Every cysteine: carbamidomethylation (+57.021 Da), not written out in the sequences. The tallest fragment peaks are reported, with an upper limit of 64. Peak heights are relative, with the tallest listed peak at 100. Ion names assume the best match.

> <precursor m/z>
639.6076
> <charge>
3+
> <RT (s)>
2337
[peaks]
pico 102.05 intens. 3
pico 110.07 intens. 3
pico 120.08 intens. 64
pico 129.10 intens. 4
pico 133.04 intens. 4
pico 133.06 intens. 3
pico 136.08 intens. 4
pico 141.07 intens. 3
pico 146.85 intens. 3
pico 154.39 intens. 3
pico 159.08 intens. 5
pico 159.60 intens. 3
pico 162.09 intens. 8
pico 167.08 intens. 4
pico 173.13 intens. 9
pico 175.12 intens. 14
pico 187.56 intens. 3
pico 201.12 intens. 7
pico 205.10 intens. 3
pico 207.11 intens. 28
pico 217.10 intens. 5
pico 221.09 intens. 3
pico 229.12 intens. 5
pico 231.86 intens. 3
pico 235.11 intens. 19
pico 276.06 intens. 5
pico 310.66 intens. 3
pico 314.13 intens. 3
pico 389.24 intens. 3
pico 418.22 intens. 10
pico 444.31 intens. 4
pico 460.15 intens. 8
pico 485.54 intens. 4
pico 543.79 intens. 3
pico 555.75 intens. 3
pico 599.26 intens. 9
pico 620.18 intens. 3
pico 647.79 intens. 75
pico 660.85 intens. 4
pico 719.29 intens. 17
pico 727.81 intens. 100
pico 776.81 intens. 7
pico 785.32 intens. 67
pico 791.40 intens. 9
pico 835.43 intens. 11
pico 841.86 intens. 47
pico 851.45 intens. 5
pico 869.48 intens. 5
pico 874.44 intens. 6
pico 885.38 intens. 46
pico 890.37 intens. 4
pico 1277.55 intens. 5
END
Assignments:
175.12	y1
444.31	y3
835.43	y6
418.22	y6²⁺
555.75	y8²⁺
599.26	y9²⁺
647.79	y10²⁺
727.81	y11²⁺
785.32	y12²⁺
841.86	y13²⁺
885.38	y14²⁺
235.11	b2
1277.55	y10-NH3
719.29	y11-NH3²⁺
776.81	y12-NH3²⁺
217.10	b2-H2O
207.11	a2
173.13	internal SL-CO
201.12	internal SL
229.12	internal LD
276.06	internal DC
460.15	internal DCPS
102.05	imm(E)
120.08	imm(F)
133.04	imm(C(cam))
Top hit: FSLDCPSCDMMELRR
Chance of being right: 0.99
Modifications: only the fixed ones | Calculated monoisotopic mass: 1915.8049 Da | Precursor error: -2.0 ppm | Intensity explained: 84% | Backbone bonds with an ion: 10 of 14 | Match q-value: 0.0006 | Source protein: Cell division cycle and apoptosis regulator protein 1 (CCAR1, Q8IX12) | Order taken from the database: C8-D9, M10-E12, L13-R14

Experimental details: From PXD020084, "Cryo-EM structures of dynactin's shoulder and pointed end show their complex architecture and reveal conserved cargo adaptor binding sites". The sample comes from Homo sapiens. Conditions of this sample: run type: fraction series; material: purified dynactin complex from brain; treatment: BS3 crosslinking; dose: 1.5 mM BS3; time: 2 hours crosslinking at 4 °C; extract: strong cation exchange crosslink enrichment; fraction: SCX fractions 16-17. The sample was digested using trypsin. Instrument of acquisition: Orbitrap Fusion Lumos.